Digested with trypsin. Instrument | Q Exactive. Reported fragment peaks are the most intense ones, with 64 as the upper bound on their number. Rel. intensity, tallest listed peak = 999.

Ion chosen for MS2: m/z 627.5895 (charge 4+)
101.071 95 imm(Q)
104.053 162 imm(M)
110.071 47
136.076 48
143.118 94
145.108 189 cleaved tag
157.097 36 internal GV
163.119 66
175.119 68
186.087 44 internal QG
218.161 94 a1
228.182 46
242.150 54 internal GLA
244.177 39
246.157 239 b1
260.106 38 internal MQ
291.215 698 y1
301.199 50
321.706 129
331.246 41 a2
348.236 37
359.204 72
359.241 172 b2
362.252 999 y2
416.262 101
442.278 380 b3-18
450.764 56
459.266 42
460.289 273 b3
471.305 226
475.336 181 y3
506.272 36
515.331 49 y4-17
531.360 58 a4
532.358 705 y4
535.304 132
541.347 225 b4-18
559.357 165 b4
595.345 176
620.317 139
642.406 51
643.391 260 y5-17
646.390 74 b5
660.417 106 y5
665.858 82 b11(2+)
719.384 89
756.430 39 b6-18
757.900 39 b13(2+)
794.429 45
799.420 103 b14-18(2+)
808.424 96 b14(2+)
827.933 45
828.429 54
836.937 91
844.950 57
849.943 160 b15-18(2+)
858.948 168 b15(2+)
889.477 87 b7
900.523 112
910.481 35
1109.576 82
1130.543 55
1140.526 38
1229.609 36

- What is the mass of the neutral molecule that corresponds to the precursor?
  The neutral mass is 2506.329 Da, from (m/z − 1.00728) × 4.

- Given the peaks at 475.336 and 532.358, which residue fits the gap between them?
  Peak-to-peak difference 57.022; matches glycine (G), residue mass 57.021.

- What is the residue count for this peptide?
  Length: 21 residues.

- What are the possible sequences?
  (itraq4)-TITVSQDEGVRPSTTMQGLAK(itraq4), probability 0.99